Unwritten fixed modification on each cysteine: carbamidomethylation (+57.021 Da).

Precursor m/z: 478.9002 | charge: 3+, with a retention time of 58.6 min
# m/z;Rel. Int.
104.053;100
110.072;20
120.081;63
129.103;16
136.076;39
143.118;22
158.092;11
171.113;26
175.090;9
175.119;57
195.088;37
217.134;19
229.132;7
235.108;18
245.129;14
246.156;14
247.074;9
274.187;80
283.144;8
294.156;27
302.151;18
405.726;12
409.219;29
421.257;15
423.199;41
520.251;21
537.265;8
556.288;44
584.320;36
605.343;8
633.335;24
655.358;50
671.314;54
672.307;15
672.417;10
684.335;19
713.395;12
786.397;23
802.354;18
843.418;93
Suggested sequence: GHVEPLMDFYAR
Assignment confidence: 99%
Monoisotopic mass: 1433.6762 Da; Error: +1.8 ppm; Cleavages seen: 10 of 11; From protein: Lipoprotein (MXAN_2563, Q1D991); Organism: Myxococcus xanthus
Assigned peaks:
104.053 → imm. M
110.072 → imm. H
120.081 → imm. F
136.076 → imm. Y
158.092 → y1-NH3
175.119 → y1
195.088 → b2
229.132 → y2-NH3
235.108 → int. YA
246.156 → y2
247.074 → int. MD
294.156 → b3
409.219 → y3
423.199 → b4
520.251 → b5
556.288 → y4
605.343 → a6
633.335 → b6
671.314 → y5
802.354 → y6
Looks chimeric with: IGMAYFVR (2+), giving b2 171.113, y2 274.187, b3 302.151, y3 421.257, y4 584.320, y5 655.358, y6 786.397, y7 843.418

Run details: The sample is from Myxococcus xanthus DK 1622. The sample: strain: DK1622 derivative. The digestion used trypsin. Run on Q Exactive.